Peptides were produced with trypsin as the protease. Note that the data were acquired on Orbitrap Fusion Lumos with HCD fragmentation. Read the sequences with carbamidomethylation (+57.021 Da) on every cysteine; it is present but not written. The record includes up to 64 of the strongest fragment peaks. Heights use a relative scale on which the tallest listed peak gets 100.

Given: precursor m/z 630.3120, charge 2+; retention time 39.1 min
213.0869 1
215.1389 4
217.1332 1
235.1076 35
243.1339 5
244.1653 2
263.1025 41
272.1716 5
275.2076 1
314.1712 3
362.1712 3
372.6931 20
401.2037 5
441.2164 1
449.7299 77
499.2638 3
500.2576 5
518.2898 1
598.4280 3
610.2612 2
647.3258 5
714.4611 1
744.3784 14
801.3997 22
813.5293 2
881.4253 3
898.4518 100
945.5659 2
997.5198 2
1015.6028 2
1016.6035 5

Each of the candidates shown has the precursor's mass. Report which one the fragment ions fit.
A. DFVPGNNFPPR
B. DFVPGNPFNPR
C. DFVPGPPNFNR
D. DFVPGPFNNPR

D
The counts of b and y ions that match are 11 for A, 11 for B, 11 for C and 13 for D.

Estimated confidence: 99%
Fragment assignments: 235.1076 [a2] | 263.1025 [b2] | 272.1716 [y2] | 362.1712 [b3] | 372.6931 [y6++] | 401.2037 [y7++] | 441.2164 [b4-H2O] | 449.7299 [y8++] | 499.2638 [y9++] | 500.2576 [y4] | 647.3258 [y5] | 744.3784 [y6] | 801.3997 [y7] | 881.4253 [y8-NH3] | 898.4518 [y8] | 997.5198 [y9]